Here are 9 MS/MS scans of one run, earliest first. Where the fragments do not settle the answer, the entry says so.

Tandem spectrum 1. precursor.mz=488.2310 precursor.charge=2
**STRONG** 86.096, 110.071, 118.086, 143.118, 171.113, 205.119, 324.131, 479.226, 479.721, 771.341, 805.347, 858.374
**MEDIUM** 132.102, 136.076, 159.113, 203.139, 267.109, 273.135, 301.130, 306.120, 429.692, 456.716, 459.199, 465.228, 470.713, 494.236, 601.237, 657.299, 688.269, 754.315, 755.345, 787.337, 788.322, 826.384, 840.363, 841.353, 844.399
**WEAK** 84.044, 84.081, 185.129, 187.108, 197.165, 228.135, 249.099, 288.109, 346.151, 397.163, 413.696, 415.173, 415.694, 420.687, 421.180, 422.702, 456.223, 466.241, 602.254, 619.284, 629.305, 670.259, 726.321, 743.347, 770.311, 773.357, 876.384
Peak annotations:
* 143.118 = a(2)
* 86.096 = L/I immonium
* 110.071 = H immonium
* 805.347 = y(7)
* 479.721 = precursor-NH3++
* 479.226 = precursor-H2O++
* 118.086 = y(1)
* 858.374 = b(8)
* 324.131 = int. GEH
* 205.119 = y(2)
* 171.113 = b(2)
* 771.341 = b(7)
* 788.322 = y(7)-NH3
* 306.120 = int. GEH-H2O
* 429.692 = b(8)++
* 840.363 = b(8)-H2O
* 136.076 = Y immonium
* 301.130 = int. HY
* 657.299 = b(6)
* 841.353 = b(8)-NH3
* 273.135 = int. HY-CO
* 494.236 = b(5)
* 787.337 = y(7)-H2O
* 754.315 = b(7)-NH3
* 267.109 = int. EH
* 187.108 = y(2)-H2O
* 84.044 = E-H2O immonium
* 619.284 = y(5)
* 629.305 = a(6)
* 249.099 = int. EH-H2O
* 420.687 = b(8)-H2O++
* 421.180 = b(8)-NH3++
* 466.241 = a(5)
* 602.254 = y(5)-NH3
* 228.135 = b(3)
* 415.173 = int. HYN
* 743.347 = a(7)
Candidate: GLGEHYNSV (99%)
Mods: none; Mass error: +1.7 ppm; Bonds covered: 7 of 8; From protein: Deubiquitinase OTUD6B (OTUD6B, Q8N6M0); Neutral mass: 974.447 Da

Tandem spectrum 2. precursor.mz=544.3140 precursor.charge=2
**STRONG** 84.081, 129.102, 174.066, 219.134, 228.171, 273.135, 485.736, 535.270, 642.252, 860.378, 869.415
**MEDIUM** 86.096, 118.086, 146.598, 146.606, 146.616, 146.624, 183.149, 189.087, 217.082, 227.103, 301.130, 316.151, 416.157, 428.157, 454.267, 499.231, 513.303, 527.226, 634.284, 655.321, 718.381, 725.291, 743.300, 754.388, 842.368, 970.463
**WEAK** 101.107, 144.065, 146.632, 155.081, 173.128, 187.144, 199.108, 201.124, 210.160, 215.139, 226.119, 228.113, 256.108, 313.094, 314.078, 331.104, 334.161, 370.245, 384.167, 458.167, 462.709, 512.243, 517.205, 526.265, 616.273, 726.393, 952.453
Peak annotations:
* 84.081 = K-NH3 immonium
* 86.096 = L/I immonium
* 718.381 = y(6)
* 370.245 = b(3)
* 215.139 = y(2)-CH4SO
* 101.107 = a(1)
Candidate: KLQPQITM(ox)I (40%) / GRRTRRSQA (10%)
Another sequence also explains some of the peaks.
Neutral mass: 1086.613 Da

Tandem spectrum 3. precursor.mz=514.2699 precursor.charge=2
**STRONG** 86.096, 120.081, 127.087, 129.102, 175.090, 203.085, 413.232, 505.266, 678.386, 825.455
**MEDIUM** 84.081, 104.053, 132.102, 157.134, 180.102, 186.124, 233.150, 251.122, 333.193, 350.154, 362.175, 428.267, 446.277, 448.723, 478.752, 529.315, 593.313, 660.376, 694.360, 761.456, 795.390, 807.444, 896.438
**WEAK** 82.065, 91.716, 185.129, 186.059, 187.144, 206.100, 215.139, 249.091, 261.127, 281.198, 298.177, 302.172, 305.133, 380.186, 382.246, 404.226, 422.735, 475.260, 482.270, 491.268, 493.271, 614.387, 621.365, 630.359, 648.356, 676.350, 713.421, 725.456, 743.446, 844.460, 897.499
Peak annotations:
* 825.455 = y(7)
* 175.090 = a(2)
* 203.085 = b(2)
* 120.081 = F immonium
* 678.386 = y(6)
* 86.096 = L/I immonium
* 505.266 = precursor-H2O++
* 413.232 = y(7)++
* 233.150 = y(2)
* 446.277 = int. FGKL
* 104.053 = M immonium
* 795.390 = b(7)
* 132.102 = y(1)
* 807.444 = y(7)-H2O
* 84.081 = K-NH3 immonium
* 186.124 = int. GK
* 761.456 = y(7)-CH4SO
* 333.193 = int. FGK
* 350.154 = b(3)
* 478.752 = y(8)++
* 362.175 = y(3)-H2O
* 448.723 = b(8)++
* 896.438 = b(8)
* 660.376 = y(6)-H2O
* 261.127 = int. LM(ox)
* 404.226 = y(7)-H2O++
* 215.139 = y(2)-H2O
* 614.387 = y(6)-CH4SO
* 621.365 = y(5)
* 482.270 = precursor-CH4SO++
* 249.091 = int. M(ox)T
* 380.186 = y(3)
* 493.271 = y(4)
* 475.260 = y(4)-H2O
* 648.356 = b(6)
Candidate: AMFGKLM(ox)TI (99%)
Mods: oxidation on M7; Mass error: +1.0 ppm; Bonds covered: 8 of 8; From protein: Sister chromatid cohesion protein PDS5 homolog A (PDS5A, Q29RF7); Neutral mass: 1026.525 Da

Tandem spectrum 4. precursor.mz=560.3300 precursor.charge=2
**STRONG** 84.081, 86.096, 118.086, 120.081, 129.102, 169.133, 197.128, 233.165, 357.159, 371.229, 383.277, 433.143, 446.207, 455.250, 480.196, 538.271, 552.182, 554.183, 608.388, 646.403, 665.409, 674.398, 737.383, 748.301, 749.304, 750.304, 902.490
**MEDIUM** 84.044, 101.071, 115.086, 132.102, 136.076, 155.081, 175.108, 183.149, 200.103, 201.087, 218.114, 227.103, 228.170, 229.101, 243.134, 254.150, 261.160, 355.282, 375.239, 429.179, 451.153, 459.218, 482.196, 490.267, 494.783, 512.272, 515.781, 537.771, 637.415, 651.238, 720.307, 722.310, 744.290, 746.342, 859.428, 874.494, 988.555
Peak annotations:
* 86.096 = L/I immonium
* 665.409 = b(6)
* 383.277 = b(3)
* 737.383 = y(7)
* 608.388 = b(5)
* 455.250 = y(4)
* 84.044 = E-H2O immonium
* 512.272 = y(5)
* 637.415 = a(6)
* 132.102 = y(1)
* 494.783 = b(9)++
* 355.282 = a(3)
* 101.071 = Q immonium
* 243.134 = y(2)-H2O
* 988.555 = b(9)
Candidate: RLLPQGPPEL (90%)
Mods: none; Mass error: +0.6 ppm; Bonds covered: 4 of 9; From protein: Protein KRBA1 (KRBA1, A5PL33); Neutral mass: 1118.645 Da

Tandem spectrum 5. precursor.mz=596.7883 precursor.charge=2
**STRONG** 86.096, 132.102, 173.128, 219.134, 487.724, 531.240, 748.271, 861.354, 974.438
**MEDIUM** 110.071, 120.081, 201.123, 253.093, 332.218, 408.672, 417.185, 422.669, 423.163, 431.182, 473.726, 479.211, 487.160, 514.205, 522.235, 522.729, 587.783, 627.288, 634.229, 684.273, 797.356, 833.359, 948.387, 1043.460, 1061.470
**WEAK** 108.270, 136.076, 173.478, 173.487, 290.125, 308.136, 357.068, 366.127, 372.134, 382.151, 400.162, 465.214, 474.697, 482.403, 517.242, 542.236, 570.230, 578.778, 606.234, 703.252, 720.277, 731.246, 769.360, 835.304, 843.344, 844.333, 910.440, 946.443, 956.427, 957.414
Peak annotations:
* 974.438 = b(8)
* 219.134 = y(2)
* 861.354 = b(7)
* 86.096 = L/I immonium
* 487.724 = b(8)++
* 531.240 = b(9)++
* 748.271 = b(6)
* 132.102 = y(1)
* 431.182 = b(7)++
* 253.093 = int. HD
* 487.160 = b(4)
* 797.356 = b(7)-CH4SO
* 201.123 = y(2)-H2O
* 110.071 = H immonium
* 634.229 = b(5)
* 423.163 = b(4)-CH4SO
* 522.235 = b(9)-H2O++
* 514.205 = int. HDFN
* 684.273 = b(6)-CH4SO
* 332.218 = y(3)
* 120.081 = F immonium
* 833.359 = a(7)
* 522.729 = b(9)-NH3++
* 1043.460 = b(9)-H2O
* 479.211 = b(8)-NH3++
* 587.783 = precursor-H2O++
* 1061.470 = b(9)
* 422.669 = b(7)-NH3++
* 308.136 = b(3)-CH4SO
* 910.440 = b(8)-CH4SO
* 843.344 = b(7)-H2O
* 844.333 = b(7)-NH3
* 946.443 = a(8)
* 372.134 = b(3)
* 606.234 = a(5)
* 570.230 = b(5)-CH4SO
* 957.414 = b(8)-NH3
* 366.127 = b(6)-NH3++
* 400.162 = int. HDF
* 731.246 = b(6)-NH3
* 956.427 = b(8)-H2O
* 720.277 = a(6)
Candidate: SM(ox)HDFNLISI (99%)
Mods: oxidation on M2; Mass error: +2.2 ppm; Bonds covered: 7 of 9; From protein: Polycomb protein SUZ12 (SUZ12, Q15022); Neutral mass: 1191.562 Da

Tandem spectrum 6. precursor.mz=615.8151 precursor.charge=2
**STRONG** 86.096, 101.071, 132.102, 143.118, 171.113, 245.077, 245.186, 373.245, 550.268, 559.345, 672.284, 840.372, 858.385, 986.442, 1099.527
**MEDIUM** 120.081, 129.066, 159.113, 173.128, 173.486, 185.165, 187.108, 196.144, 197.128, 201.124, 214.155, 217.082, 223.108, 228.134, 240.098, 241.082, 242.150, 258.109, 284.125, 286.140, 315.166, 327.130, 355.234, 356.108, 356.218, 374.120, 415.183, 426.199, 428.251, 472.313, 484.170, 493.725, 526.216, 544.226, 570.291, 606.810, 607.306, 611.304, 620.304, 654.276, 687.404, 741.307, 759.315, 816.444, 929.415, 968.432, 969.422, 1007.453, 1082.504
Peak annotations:
* 86.096 = L/I immonium
* 986.442 = b(9)
* 245.186 = y(2)
* 132.102 = y(1)
* 858.385 = b(8)
* 373.245 = y(3)
* 1099.527 = b(10)
* 672.284 = b(6)
* 143.118 = a(2)
* 245.077 = int. DE
* 559.345 = y(5)
* 101.071 = Q immonium
* 171.113 = b(2)
* 840.372 = b(8)-H2O
* 759.315 = b(7)
* 968.432 = b(9)-H2O
* 286.140 = b(3)
* 355.234 = y(3)-H2O
* 544.226 = b(5)
* 415.183 = b(4)
* 315.166 = int. QSV
* 374.120 = int. DEE
* 687.404 = y(6)
* 428.251 = int. SVQL
* 607.306 = precursor-NH3++
* 969.422 = b(9)-NH3
* 606.810 = precursor-H2O++
* 258.109 = int. EQ
* 242.150 = int. QL
* 816.444 = y(7)
* 526.216 = b(5)-H2O
* 472.313 = y(4)
* 741.307 = b(7)-H2O
* 214.155 = int. QL-CO
* 356.108 = int. DEE-H2O
* 228.134 = int. VQ
* 240.098 = int. EQ-H2O
* 356.218 = y(3)-NH3
* 159.113 = int. SV-CO
* 217.082 = int. DE-CO
* 187.108 = int. SV
* 1082.504 = b(10)-NH3
* 654.276 = b(6)-H2O
Candidate: GLDEEQSVQLL (99%)
Mods: none; Mass error: +1.4 ppm; Bonds covered: 9 of 10; From protein: Nucleoporin NUP188 (NUP188, Q5SRE5); Neutral mass: 1229.616 Da

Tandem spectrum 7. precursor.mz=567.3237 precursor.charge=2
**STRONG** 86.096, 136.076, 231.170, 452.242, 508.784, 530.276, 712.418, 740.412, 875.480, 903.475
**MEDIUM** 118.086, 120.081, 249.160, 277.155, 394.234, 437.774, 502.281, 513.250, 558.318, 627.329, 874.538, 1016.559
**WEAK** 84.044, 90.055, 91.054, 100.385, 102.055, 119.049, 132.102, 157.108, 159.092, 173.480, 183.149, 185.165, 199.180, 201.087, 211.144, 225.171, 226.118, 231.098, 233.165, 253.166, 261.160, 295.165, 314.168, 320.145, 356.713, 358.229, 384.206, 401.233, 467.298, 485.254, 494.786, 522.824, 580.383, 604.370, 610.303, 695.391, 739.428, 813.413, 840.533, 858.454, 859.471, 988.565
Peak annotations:
* 903.475 = b(7)
* 86.096 = L/I immonium
* 740.412 = b(6)
* 136.076 = Y immonium
* 508.784 = b(8)++
* 712.418 = a(6)
* 875.480 = a(7)
* 452.242 = b(7)++
* 530.276 = b(4)
* 231.170 = y(2)
* 1016.559 = b(8)
* 627.329 = b(5)
* 118.086 = y(1)
* 249.160 = int. IY-CO
* 513.250 = b(4)-NH3
* 277.155 = int. IY
* 394.234 = y(3)
* 558.318 = precursor-H2O++
* 502.281 = a(4)
* 988.565 = a(8)
* 401.233 = b(3)
* 102.055 = E immonium
* 183.149 = int. PI-CO
* 253.166 = b(2)-NH3
* 84.044 = E-H2O immonium
* 384.206 = b(3)-NH3
* 604.370 = y(5)
* 610.303 = b(5)-NH3
* 314.168 = b(5)++
* 211.144 = int. PI
Candidate: RLMEPIYLV (99%)
Mods: none; Mass error: +1.2 ppm; Bonds covered: 6 of 8; From protein: Elongation factor 2 (EEF2, P13639); Neutral mass: 1132.633 Da

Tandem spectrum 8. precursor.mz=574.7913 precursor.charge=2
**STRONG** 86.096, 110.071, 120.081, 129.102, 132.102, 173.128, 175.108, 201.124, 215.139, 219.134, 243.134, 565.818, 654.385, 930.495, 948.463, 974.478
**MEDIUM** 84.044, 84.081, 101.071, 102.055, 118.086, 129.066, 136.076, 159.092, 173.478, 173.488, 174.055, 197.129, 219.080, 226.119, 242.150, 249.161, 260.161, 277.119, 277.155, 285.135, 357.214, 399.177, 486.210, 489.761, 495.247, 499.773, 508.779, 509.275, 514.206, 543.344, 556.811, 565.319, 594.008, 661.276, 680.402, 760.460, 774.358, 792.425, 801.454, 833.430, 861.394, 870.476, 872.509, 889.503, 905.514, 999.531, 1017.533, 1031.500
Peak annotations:
* 173.128 = a(2)
* 86.096 = L/I immonium
* 948.463 = y(8)
* 974.478 = b(8)
* 120.081 = F immonium
* 201.124 = b(2)
* 175.108 = y(2)
* 110.071 = H immonium
* 514.206 = int. DNFH
* 118.086 = y(1)
* 1031.500 = b(9)
* 861.394 = b(7)
* 833.430 = y(7)
* 399.177 = int. NFH
Candidate: SLDNFHFIGV (99%)
Mods: none; Mass error: +1.6 ppm; Bonds covered: 5 of 9; From protein: Lipase member I (LIPI, Q6XZB0); Neutral mass: 1147.568 Da

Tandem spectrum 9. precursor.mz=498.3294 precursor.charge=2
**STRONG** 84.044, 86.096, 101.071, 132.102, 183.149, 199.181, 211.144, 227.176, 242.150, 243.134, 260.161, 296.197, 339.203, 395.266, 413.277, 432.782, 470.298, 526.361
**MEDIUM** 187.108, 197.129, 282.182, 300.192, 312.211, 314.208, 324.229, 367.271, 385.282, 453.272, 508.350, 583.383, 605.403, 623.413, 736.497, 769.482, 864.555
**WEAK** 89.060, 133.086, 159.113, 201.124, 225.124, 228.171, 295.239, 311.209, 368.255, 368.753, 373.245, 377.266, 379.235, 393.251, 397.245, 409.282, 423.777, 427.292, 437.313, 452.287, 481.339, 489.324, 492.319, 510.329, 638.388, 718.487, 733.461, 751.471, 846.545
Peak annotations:
* 470.298 = y(4)
* 86.096 = L/I immonium
* 526.361 = b(5)
* 339.203 = int. PLQ
* 199.181 = a(2)
* 413.277 = b(4)
* 242.150 = y(2)-H2O
* 227.176 = b(2)
* 101.071 = Q immonium
* 395.266 = b(4)-H2O
* 132.102 = y(1)
* 243.134 = y(2)-NH3
* 183.149 = int. IP-CO
* 260.161 = y(2)
* 296.197 = b(3)-H2O
* 84.044 = Q-NH3 immonium
* 211.144 = int. IP
* 508.350 = b(5)-H2O
* 864.555 = b(8)
* 300.192 = int. LSV
* 736.497 = b(7)
* 623.413 = b(6)
* 282.182 = int. LSV-H2O
* 453.272 = y(4)-NH3
* 769.482 = y(7)
* 314.208 = b(3)
* 385.282 = a(4)
* 583.383 = y(5)
* 187.108 = int. SV
* 324.229 = int. IPL
* 605.403 = b(6)-H2O
* 452.287 = y(4)-H2O
* 159.113 = int. SV-CO
* 718.487 = b(7)-H2O
* 751.471 = y(7)-H2O
* 373.245 = y(3)
* 846.545 = b(8)-H2O
* 489.324 = precursor-H2O++
* 201.124 = int. LS
* 397.245 = int. SVIP
Candidate: ILSVIPLQL (99%)
Mods: none; Mass error: +1.6 ppm; Bonds covered: 7 of 8; Neutral mass: 994.644 Da

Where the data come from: Sample species: Homo sapiens. Recorded for this sample: run type: fraction series; strain: SK-N-MC expressing HLA-A*02:01; material: cells; health: Ewing sarcoma; treatment: interferon gamma; dose: 100 IU/mL; time: 24 h; extract: HLA class I peptides (bb7.2 immunoprecipitation); fraction: 2. The peptides were analyzed without enzymatic digestion. Instrument and fragmentation method: Orbitrap Fusion, HCD.